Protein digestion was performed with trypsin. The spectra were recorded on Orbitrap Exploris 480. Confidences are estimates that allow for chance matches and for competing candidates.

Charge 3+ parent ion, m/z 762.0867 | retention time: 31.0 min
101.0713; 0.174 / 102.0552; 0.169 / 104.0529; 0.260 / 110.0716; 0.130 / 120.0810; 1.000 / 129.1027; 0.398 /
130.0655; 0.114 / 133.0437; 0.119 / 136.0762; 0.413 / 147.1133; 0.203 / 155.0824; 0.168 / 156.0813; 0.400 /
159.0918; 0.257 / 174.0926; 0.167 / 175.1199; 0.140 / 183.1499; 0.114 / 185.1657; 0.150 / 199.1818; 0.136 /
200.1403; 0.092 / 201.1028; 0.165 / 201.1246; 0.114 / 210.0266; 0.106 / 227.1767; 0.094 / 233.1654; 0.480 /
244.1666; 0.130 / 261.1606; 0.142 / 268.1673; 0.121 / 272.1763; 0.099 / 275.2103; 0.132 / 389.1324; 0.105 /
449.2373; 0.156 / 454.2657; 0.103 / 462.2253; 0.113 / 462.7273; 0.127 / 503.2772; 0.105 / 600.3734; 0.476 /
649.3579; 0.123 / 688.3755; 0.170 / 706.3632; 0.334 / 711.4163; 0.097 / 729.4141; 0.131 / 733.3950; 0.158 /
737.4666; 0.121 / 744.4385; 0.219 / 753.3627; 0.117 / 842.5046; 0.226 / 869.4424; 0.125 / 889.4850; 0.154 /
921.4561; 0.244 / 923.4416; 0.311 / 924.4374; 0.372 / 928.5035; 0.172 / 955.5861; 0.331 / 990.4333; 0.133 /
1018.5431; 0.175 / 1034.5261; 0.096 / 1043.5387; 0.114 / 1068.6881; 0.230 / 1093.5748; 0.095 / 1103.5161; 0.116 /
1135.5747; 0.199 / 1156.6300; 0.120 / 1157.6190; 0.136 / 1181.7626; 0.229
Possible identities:
1. LFDENNDAAILILLEPIDKK (very likely, 90%)
PTMs: none | Calculated monoisotopic mass: 2283.2362 Da | Share of listed intensity explained: 37% | Backbone bonds with an ion: 10 of 19 | Order not fixed by the main ion series: L1-F2, D3-A9, P16-D18
Fragment ions: imm. F 120.0810, a2 233.1654, y5 600.3734, y1-H2O 129.1027, y8 955.5861, y9 1068.6881, y10 1181.7626, y7 842.5046, y1 147.1133, imm. E 102.0552, b2 261.1606, b9 990.4333, y2 275.2103, y6 729.4141, b10 1103.5161, int. PIDK 454.2657, y6-H2O 711.4163